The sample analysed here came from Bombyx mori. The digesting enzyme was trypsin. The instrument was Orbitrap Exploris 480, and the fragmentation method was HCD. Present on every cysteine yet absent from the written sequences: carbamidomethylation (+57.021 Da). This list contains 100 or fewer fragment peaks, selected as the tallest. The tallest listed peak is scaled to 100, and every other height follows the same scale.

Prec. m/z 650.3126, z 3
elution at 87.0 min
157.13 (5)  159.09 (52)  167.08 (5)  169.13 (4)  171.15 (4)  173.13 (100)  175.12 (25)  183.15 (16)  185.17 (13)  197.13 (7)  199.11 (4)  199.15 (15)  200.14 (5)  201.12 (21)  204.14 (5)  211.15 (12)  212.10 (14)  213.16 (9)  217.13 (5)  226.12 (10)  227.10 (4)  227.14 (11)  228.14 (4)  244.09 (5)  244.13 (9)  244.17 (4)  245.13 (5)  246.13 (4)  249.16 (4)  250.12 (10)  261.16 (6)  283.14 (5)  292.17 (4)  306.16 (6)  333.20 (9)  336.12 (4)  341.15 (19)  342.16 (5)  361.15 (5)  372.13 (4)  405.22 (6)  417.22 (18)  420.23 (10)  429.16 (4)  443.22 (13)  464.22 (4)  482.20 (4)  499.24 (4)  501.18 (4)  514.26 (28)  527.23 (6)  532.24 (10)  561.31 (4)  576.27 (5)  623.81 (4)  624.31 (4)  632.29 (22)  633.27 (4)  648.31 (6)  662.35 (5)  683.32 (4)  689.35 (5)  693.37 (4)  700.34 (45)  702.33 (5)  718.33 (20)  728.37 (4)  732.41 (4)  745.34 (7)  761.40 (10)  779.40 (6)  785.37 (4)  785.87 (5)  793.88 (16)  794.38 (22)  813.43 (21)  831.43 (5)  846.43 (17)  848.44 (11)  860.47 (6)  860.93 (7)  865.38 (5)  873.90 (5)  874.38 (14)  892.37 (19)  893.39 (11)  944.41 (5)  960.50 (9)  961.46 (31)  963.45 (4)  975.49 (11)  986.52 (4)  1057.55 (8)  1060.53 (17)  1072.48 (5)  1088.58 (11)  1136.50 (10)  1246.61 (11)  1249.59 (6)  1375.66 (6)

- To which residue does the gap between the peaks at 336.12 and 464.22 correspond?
  The two peaks differ by 128.10; this matches lysine (K), residue mass 128.09.

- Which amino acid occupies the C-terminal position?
  R, that is, arginine.

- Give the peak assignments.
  {"159.09": "immonium W", "700.34": "y5", "514.26": "y4", "175.12": "y1", "813.43": "y6", "718.33": "b12^2+", "892.37": "b8", "443.22": "y3", "1136.50": "b10", "960.50": "y7", "1057.55": "y8", "745.34": "b13-NH3^2+", "1249.59": "b11", "306.16": "y2", "342.16": "y5-NH3^2+", "429.16": "internal PEDS", "464.22": "b4", "336.12": "b3", "683.32": "y5-NH3"}

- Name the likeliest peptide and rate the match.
  YGDKPEDSPFLWAHMR
Conf.: 0.90
Next best: -
Looks chimeric with: SLCPNEWVDKWDNQR (3+), giving b2 201.12, y3 417.22, y6 846.43, y8 1060.53, y9 1246.61